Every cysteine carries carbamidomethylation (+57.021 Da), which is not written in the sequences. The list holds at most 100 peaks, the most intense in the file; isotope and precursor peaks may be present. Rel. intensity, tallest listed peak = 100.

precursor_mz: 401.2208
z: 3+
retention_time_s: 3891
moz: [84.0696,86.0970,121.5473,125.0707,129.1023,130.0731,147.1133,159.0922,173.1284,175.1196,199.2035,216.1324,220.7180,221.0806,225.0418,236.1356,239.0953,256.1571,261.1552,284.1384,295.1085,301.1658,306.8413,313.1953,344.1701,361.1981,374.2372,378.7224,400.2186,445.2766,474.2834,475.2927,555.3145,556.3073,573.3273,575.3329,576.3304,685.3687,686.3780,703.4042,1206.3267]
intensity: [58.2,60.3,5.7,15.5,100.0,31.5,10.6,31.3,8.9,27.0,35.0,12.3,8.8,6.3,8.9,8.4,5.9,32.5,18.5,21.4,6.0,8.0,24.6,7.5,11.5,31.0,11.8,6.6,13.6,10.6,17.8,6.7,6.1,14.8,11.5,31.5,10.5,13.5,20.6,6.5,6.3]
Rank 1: SKPWQTLWR
Assignment confidence: firm
Calculated mass: 1200.6404 Da
Share of listed intensity explained: 30%
Backbone bonds with an ion: 5 of 8
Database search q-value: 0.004
Organism: Streptococcus pneumoniae
Assigned peaks: y1 (175.1196), y2 (361.1981), y3 (474.2834), y4 (575.3329), b2 (216.1324), y2-NH3 (344.1701), y5-H2O (685.3687), immonium L/I (86.0970), immonium W (159.0922)

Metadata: Taxon: Streptococcus pneumoniae TIGR4. The sample: strain: TIGR4; material: purified 70S ribosome; genotype: wild type; extract: in-gel trypsin digest, three gel slices. The enzyme used for digestion was trypsin. Acquisition was done on Q Exactive HF.